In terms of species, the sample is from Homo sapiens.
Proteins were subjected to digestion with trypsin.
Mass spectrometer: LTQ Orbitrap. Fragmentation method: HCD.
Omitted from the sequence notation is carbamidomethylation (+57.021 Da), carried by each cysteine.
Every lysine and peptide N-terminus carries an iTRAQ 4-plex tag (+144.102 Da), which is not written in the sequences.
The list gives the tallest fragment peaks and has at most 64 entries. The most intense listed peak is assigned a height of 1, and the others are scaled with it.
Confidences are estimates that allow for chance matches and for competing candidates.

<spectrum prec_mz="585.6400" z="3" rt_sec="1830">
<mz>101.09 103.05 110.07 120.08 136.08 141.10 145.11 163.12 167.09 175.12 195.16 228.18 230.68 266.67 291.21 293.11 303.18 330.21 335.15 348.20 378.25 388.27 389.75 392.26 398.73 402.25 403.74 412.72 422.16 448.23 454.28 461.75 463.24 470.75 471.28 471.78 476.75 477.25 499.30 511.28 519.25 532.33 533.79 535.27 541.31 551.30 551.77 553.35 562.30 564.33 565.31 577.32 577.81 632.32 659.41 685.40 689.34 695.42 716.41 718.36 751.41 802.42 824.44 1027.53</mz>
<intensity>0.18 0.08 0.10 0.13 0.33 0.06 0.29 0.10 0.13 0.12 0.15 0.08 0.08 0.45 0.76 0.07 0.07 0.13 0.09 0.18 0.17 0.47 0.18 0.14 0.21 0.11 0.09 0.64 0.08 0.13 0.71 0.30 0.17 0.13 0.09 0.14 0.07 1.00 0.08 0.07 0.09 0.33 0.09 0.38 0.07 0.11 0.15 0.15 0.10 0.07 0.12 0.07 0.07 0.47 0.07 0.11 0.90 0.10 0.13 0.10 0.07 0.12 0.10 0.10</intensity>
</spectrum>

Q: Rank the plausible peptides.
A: KDYEEIGPSICR
Conf.: secure

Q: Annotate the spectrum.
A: y1 (175.12), y2 (335.15), y3 (448.23), y4 (535.27), y5 (632.32), y6 (689.34), y7 (802.42), b2 (532.33), b2^2 (266.67), b3^2 (348.20), b4 (824.44), b4^2 (412.72), b5^2 (477.25), b6^2 (533.79), b7^2 (562.30), internal YE (293.11), internal YEE (422.16), imm(Y) (136.08), intact tag (145.11)

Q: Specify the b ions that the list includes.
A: b2, b3, b4, b5, b6 and b7.